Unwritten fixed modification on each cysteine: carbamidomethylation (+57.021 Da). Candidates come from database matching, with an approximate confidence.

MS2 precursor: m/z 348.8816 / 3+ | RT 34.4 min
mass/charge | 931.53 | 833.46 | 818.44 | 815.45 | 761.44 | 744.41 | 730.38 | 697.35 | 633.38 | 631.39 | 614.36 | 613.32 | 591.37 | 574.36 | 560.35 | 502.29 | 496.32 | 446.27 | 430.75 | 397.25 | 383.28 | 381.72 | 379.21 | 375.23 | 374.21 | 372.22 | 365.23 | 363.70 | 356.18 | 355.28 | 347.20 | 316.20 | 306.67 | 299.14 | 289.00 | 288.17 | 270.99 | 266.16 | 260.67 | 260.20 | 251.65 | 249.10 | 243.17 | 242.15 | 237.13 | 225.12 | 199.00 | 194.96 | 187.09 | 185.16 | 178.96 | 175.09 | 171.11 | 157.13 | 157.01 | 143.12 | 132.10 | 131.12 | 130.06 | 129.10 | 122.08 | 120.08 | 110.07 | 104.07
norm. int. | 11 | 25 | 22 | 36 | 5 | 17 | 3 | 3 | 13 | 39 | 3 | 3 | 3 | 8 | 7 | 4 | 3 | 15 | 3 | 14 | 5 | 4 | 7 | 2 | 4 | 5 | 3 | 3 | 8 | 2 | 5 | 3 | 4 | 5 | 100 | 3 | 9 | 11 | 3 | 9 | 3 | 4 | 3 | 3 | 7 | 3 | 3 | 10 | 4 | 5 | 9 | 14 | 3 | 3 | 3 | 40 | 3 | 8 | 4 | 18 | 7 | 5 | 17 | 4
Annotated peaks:
y1: 132.10
y2: 260.20
y3: 397.25
y4: 496.32
y5: 633.38
y6: 761.44
b2: 171.11
y2-NH3: 243.17
y6-NH3: 744.41
a2: 143.12
internal VHK: 365.23
internal LQH: 379.21
internal HVHK: 502.29
imm H: 110.07
Possible sequences:
  GLLQHVHKI - 0.99
PTMs: none
Precursor error: -1.0 ppm
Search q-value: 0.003
Precursor neutral mass: 1043.623 Da
Stretches of unproven order: G1-L2

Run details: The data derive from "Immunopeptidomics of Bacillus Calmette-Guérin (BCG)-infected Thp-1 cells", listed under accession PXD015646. Experimental condition: organism: Homo sapiens infected with Mycobacterium bovis BCG; strain: THP-1; material: macrophage-like cells (PMA-differentiated); treatment: infection with BCG-GFP; extract: HLA class I-bound peptides (W6/32 immunoprecipitation); fraction: pooled odd HPLC fractions. Keep in mind that nobody digested this sample with a protease before measuring it. For these measurements the instrument was Orbitrap Fusion Lumos.